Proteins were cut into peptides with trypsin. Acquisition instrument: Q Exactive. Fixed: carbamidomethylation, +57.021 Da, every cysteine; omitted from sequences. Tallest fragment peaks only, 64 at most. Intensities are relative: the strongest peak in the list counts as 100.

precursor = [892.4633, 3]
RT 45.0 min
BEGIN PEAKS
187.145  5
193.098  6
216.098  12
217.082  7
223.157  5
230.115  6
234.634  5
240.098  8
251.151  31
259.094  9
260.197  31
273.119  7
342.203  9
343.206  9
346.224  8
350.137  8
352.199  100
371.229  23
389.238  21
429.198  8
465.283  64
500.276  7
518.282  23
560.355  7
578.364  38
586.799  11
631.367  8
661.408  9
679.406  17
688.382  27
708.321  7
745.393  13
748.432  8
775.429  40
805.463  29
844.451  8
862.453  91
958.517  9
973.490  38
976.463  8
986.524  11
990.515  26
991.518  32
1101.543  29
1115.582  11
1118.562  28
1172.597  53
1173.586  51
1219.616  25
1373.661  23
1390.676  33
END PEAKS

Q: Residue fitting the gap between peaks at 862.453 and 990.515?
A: The residue mass of glutamine (Q) is 128.059, which matches the gap of 128.062.

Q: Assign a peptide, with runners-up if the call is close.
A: TIHLLTSGYEGLGNTQQSSGLEEIK
Confidence in the match: 0.99
Could also be: -

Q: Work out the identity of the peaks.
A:
  187.145 a2
  216.098 int(NT)
  223.157 int(IH-CO)
  230.115 int(TQ)
  251.151 int(IH)
  259.094 int(EE)
  260.197 y2
  273.119 int(GNT)
  350.137 int(GYE)
  352.199 b3
  371.229 y3-H2O
  389.238 y3
  429.198 int(GLEE)
  465.283 b4
  500.276 y4-H2O
  518.282 y4
  560.355 b5-H2O
  578.364 b5
  586.799 b11(2+)
  631.367 y5
  661.408 b6-H2O
  679.406 b6
  688.382 y6
  748.432 b7-H2O
  775.429 y7
  805.463 b8-H2O
  844.451 y8-H2O
  862.453 y8
  973.490 y9-NH3
  986.524 b9
  990.515 y9
  991.518 y9 iso1
  1101.543 y10-NH3
  1115.582 b10
  1118.562 y10
  1172.597 b11
  1219.616 y11
  1373.661 y13-NH3
  1390.676 y13

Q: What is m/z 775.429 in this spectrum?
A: The annotation at m/z 775.429 is y7, which stands for the last 7 residues (SGLEEIK), charge 1+.